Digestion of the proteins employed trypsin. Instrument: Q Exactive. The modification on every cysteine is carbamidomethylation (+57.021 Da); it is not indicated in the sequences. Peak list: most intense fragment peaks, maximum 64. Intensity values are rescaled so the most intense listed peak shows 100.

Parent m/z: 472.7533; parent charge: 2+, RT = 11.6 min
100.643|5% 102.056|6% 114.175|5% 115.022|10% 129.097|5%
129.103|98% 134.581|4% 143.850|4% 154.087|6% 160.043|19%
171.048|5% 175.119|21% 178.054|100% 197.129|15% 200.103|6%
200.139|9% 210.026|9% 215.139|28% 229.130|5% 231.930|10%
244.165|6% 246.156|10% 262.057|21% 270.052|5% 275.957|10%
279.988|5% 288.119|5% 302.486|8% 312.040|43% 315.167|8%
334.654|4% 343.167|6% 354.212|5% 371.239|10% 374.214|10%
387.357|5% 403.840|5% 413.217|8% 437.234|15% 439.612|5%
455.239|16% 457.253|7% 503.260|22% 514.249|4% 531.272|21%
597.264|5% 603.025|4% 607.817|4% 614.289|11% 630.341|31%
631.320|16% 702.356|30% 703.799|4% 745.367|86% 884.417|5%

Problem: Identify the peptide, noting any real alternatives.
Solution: AKDVCPVR
Confidence in the match: 99%
Also possible: none

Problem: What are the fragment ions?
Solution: 175.12 [y1]; 200.14 [b2]; 315.17 [b3]; 354.21 [y3-NH3]; 371.24 [y3]; 437.23 [y7^2]; 514.25 [y4-NH3]; 531.27 [y4]; 630.34 [y5]; 745.37 [y6]

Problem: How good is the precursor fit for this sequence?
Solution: Computed m/z 472.7527, giving +1.2 ppm error.

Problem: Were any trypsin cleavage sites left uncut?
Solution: Uncut after K2; total 1.

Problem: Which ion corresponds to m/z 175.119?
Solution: Identity of m/z 175.119: y1 - the last residue (R), charge 1+.

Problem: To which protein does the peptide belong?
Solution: Fibroleukin (FGL2, Q14314), residues 35 to 42.